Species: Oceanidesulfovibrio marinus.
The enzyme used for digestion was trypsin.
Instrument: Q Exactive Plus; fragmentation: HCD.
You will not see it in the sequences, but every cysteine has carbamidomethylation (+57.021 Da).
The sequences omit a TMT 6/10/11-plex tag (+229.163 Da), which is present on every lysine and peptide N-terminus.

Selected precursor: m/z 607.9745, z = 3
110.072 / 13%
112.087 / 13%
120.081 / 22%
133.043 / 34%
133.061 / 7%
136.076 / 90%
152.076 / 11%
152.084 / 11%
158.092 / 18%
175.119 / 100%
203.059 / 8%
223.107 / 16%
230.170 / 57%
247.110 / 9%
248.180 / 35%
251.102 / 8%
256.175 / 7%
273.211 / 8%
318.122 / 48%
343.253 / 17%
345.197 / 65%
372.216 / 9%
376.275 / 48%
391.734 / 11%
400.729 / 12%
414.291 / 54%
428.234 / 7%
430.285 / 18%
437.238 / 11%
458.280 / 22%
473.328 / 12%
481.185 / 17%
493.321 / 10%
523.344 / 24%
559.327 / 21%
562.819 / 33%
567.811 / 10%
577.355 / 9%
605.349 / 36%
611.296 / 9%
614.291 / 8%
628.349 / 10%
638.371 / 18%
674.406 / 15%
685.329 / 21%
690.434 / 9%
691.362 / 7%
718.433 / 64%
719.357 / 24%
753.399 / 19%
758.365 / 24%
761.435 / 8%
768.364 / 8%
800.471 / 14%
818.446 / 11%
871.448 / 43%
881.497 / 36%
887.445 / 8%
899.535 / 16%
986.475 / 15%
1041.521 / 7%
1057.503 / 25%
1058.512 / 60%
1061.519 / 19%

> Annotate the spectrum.
y(1) +R = 175.119 | y(4) +EFY = 614.291 | y(5) +A = 685.329 | b(1) +I = 343.253 | b(2) +A = 414.291 | b(4) +PY = 674.406 | b(5) +S = 761.435 | y(1)-NH3 = 158.092 | y(6)-CH4SO = 768.364 | R-NH3 immonium = 112.087 | F immonium = 120.081 | Y immonium = 136.076 | whole tag = 230.170

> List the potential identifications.
IAPYSGATM[Oxidation]AEFYR [near certain]

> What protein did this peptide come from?
ATP synthase subunit alpha (atpA, A0A6P1ZNI9), residues 237 to 250.

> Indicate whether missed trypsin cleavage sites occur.
Zero missed sites.

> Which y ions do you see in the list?
y1, y4 and y5.